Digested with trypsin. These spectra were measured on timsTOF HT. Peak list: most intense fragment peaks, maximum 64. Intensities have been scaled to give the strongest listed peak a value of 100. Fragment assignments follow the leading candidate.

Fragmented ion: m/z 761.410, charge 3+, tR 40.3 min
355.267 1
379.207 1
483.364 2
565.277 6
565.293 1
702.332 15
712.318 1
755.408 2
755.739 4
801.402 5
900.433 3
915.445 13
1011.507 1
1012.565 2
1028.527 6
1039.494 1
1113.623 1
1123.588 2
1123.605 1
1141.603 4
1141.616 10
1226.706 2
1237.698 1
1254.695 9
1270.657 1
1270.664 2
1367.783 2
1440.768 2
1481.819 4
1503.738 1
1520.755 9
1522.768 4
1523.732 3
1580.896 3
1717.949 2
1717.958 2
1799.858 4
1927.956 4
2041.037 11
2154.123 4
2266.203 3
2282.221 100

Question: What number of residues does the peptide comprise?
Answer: Residues: 20.

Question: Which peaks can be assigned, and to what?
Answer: 355.27 b3 | 379.21 y3 | 483.36 b4 | 565.28 y5 | 702.33 y6 | 755.41 precursor-18(3+) | 755.74 precursor-17(3+) | 801.40 y7 | 900.43 y16(2+) | 915.45 y8 | 1011.51 y9-17 | 1012.57 b9 | 1028.53 y9 | 1113.62 a10 | 1123.61 b10-18 | 1141.62 b10 | 1226.71 a11 | 1254.70 b11 | 1270.66 y11 | 1367.78 b12 | 1440.77 y13 | 1481.82 b13 | 1580.90 b14 | 1717.95 b15 | 1799.86 y16 | 1927.96 y17 | 2041.04 y18 | 2154.12 y19 | 2282.22 precursor

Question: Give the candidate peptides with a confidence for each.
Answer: KLLKDDEGLEIINVHGEGFR 99%

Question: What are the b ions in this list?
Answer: b3, b4, b9, b10, b11, b12, b13, b14 and b15.

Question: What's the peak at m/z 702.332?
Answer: The ion y6 gives the peak at m/z 702.332; it corresponds to the last 6 residues (HGEGFR), charge 1+.

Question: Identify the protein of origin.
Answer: DNA-binding response regulator (D1631_02335, A0A3M7LH95), residues 204 to 223.

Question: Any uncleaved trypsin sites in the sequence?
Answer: 2 found, after K1 and K4.